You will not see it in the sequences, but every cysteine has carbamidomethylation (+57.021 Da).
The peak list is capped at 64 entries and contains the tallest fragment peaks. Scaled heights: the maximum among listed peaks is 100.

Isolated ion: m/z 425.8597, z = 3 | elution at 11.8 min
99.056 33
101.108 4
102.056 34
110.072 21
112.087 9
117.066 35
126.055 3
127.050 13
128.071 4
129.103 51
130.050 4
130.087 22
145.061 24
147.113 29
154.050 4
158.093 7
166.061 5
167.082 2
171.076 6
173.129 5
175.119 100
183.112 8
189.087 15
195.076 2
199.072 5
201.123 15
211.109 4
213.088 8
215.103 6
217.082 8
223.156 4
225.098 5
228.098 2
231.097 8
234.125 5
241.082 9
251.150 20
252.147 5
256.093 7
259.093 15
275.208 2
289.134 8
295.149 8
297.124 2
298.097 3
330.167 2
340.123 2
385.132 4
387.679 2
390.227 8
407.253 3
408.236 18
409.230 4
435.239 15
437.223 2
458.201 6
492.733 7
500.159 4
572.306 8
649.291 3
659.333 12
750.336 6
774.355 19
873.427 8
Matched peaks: 101.11 -> K immonium; 102.06 -> E immonium; 110.07 -> H immonium; 117.07 -> a2; 127.05 -> b2-18; 129.10 -> y1-18; 130.09 -> y1-17; 145.06 -> b2; 147.11 -> y1; 256.09 -> b3-18; 275.21 -> y2; 330.17 -> y5^2; 340.12 -> internal-DSH; 385.13 -> b4-18; 387.68 -> y6^2; 435.24 -> y3; 437.22 -> y7^2; 492.73 -> y8-18^2; 500.16 -> internal-DSHC; 572.31 -> y4; 659.33 -> y5; 774.36 -> y6; 873.43 -> y7
Candidate sequences: {"GSEEVDSHCKK": 0.99}
PTMs: only the fixed ones
Formula: C50H82N16O21S
Error: +0.9 ppm
Backbone bonds with an ion: 8 of 10
Protein match: Ribosomal biogenesis protein LAS1L (LAS1L, Q9Y4W2)
Protein positions: 248-258
Residues whose order the peaks leave open: G1-S2

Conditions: Sampled organism(s): Homo sapiens. Recorded for this sample: material: cell line; strain: OVSAHO. The proteins were cleaved with trypsin. Acquired with HCD fragmentation.